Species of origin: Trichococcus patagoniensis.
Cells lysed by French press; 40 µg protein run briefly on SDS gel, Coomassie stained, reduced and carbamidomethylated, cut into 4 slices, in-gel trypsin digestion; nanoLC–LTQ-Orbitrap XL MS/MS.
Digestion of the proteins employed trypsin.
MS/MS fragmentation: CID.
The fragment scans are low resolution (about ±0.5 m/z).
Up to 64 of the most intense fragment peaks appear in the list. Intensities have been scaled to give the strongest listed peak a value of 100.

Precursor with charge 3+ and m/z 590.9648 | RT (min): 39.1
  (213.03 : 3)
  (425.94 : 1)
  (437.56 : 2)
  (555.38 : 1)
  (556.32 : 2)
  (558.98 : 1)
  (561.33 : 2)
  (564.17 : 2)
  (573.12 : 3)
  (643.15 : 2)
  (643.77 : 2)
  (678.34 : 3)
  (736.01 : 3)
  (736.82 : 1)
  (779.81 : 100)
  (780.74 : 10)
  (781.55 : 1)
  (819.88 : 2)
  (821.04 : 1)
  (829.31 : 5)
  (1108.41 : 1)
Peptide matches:
1. LVSDALDLLENM(ox)EHR, probability 0.90
Modifications: oxidation on M12
Bonds covered: 2 of 14
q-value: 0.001
Organism: Trichococcus patagoniensis
Order not fixed by the main ion series: S3-R15
Ions assigned: 213.03: b2 | 779.81: y13++ | 829.31: y14++